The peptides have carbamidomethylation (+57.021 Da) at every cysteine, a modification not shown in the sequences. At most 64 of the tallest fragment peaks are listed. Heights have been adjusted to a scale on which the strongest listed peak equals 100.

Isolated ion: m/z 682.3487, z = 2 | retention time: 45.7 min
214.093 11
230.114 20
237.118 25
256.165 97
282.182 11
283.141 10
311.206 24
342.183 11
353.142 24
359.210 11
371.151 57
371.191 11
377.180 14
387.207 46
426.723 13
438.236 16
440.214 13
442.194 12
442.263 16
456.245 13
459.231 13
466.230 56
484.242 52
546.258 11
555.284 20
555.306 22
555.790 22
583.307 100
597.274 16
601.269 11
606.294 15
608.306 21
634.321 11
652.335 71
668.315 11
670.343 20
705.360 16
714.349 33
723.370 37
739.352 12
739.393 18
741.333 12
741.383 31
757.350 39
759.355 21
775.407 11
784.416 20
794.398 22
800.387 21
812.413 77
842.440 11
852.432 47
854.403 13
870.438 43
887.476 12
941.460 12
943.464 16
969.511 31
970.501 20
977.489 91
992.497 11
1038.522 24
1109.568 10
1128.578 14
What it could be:
- AALMPDGTIVSAAF, fairly high
Molecular formula: C61H98N14O19S
Theoretical neutral mass: 1362.6853 Da
Mass error: -1.8 ppm
Cleavages seen: 5 of 13
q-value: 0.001
Source protein: Isoaspartyl peptidase (CCNA_00096, A0A0H3C578)
Residues: 279-292
Species: Caulobacter vibrioides
Explained peaks:
mz,ion
583.307,int. PDGTIV
256.165,b3
977.489,y10
484.242,int. PDGTI
852.432,b9-18
387.207,b4
870.438,b9
757.350,b8
969.511,b10
1038.522,b11-18
230.114,int. SAA
377.180,y4-18
739.352,b8-18
342.183,int. LMP
359.210,a4
842.440,a9
1109.568,b12-18

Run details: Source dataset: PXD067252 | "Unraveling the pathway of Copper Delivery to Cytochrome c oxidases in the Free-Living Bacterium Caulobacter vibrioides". The sample derives from Caulobacter vibrioides NA1000. Experimental condition: strain: NA1000; material: whole cells. Enzyme: trypsin. Data acquired on timsTOF Pro.